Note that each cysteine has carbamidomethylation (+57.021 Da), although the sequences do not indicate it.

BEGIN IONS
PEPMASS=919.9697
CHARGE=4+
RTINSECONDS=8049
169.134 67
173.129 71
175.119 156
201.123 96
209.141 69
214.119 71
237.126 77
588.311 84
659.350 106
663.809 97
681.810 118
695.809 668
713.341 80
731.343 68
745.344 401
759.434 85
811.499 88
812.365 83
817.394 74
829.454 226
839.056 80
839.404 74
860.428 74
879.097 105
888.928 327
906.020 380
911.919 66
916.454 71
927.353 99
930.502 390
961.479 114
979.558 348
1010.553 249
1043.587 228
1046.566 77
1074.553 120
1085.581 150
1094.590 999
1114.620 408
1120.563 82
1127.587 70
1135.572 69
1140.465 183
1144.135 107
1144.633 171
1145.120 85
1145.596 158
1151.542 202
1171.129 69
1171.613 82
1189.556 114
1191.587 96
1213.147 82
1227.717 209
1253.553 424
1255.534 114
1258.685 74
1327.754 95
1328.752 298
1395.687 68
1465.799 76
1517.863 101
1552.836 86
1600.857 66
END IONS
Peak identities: 175.119: y1; 588.311: y5; 659.350: y6; 829.454: y8; 930.502: y9; 1043.587: y10; 1114.620: y11; 1227.717: y12; 1328.752: y13; 1465.799: y14; 1552.836: y15; 1010.553: y19++; 1094.590: y21++; 1144.135: y22++; 927.353: b7; 1140.465: b9; 1253.553: b10; 695.809: b11++; 745.344: b12++; 817.394: b21+++; 916.454: b24+++; 1085.581: y21-H2O++; 1189.556: b10-CH4SO; 214.119: internal-VN; 1144.633: y22++ isotope
ID: KMM[+15.9949]DEFEVNIHVPAPELQSHTIAITGLAANLDR
Match confidence: 0.50
Other contenders: KM[+15.9949]MDEFEVNIHVPAPELQSHTIAITGLAANLDR - 0.50
Source protein: Vigilin (Hdlbp, Q9Z1A6)
Protein positions: 997-1029
Neutral mass: 3675.850 Da

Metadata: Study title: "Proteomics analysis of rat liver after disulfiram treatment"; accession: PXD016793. This sample is of Rattus norvegicus origin. Sample conditions: strain: Sprague-Dawley; material: liver; treatment: none (standard diet alone); dose: 0 mg/kg body weight; medium: standard diet; time: 12 weeks. Proteolysis: trypsin. Fragmentation: HCD; instrument: Q Exactive.